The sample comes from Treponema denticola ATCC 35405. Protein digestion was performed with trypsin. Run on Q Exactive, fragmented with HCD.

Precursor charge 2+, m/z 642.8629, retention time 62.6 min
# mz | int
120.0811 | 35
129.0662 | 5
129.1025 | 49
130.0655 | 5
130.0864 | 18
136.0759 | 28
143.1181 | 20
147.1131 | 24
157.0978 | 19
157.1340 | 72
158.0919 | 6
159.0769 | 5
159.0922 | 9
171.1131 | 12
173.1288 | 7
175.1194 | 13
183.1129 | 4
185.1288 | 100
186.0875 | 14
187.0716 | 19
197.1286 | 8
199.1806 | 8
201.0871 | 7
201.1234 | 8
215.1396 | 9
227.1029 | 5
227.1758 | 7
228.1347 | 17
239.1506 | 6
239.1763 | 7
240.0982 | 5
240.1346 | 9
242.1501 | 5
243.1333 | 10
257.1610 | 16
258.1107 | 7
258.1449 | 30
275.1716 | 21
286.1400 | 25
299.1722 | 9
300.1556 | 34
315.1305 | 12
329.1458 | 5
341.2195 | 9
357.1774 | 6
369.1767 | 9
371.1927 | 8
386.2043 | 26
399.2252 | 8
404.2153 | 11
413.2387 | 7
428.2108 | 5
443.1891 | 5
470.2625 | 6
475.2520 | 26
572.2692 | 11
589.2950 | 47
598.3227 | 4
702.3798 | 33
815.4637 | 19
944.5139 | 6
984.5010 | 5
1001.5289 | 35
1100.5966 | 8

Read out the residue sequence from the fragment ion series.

The precursor m/z of 642.8629 at charge 2+ translates to a neutral mass of 1283.711 Da.

y series, read from the C-terminus, beginning at water plus a proton (19.018):
y1 147.1131: +128.0953 = K
y2 275.1716: +128.0585 = Q
y3 404.2153: +129.0437 = E
y4 475.2520: +71.0367 = A
y5 589.2950: +114.0430 = N
y6 702.3798: +113.0848 = L/I
y7 815.4637: +113.0839 = L/I
y8 944.5139: +129.0502 = E
y9 1001.5289: +57.0150 = G
y10 1100.5966: +99.0677 = V
Gap from the last y ion to MH+: 184.12 = maybe A + L/I; order not shown

b series read N-terminus first; origin at a proton (1.007):
b2 185.1288: +184.1215 = maybe A + L/I; order not shown
b ion 341.2195: +156.0907 = maybe R, or G + V; order not shown
b ion 470.2625: +129.0430 = E

Combined: [gap 184.1215]VGELLNAEQK. These steps give only the mass of each gap. L stands for leucine or isoleucine, which have the same mass.

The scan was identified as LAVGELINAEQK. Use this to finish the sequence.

184.1215 Da is LA, whose residues add up to 184.121.
Total: 1283.709 Da calculated, 1283.711 Da from the precursor.

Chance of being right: 99%
What each peak is: 147.1131 -> y1, 275.1716 -> y2, 404.2153 -> y3, 475.2520 -> y4, 589.2950 -> y5, 702.3798 -> y6, 815.4637 -> y7, 944.5139 -> y8, 1001.5289 -> y9, 1100.5966 -> y10, 185.1288 -> b2, 341.2195 -> b4, 470.2625 -> b5, 129.1025 -> y1-18, 130.0864 -> y1-17, 257.1610 -> y2-18, 258.1449 -> y2-17, 386.2043 -> y3-18, 572.2692 -> y5-17, 984.5010 -> y9-17, 157.1340 -> a2, 143.1181 -> int(AV-28), 157.0978 -> int(VG), 158.0919 -> int(NA-28), 159.0769 -> int(GE-28), 171.1131 -> int(AV), 186.0875 -> int(NA), 187.0716 -> int(GE), 199.1806 -> int(LI-28), 201.0871 -> int(AE), 215.1396 -> int(EL-28), 227.1758 -> int(LI), 228.1347 -> int(IN), 240.0982 -> int(EQ-18), 243.1333 -> int(EL), 258.1107 -> int(EQ), 286.1400 -> int(VGE), 299.1722 -> int(INA), 300.1556 -> int(GEL), 315.1305 -> int(NAE), 329.1458 -> int(AEQ), 357.1774 -> int(AVGE), 399.2252 -> int(VGEL), 413.2387 -> int(GELI), 443.1891 -> int(NAEQ)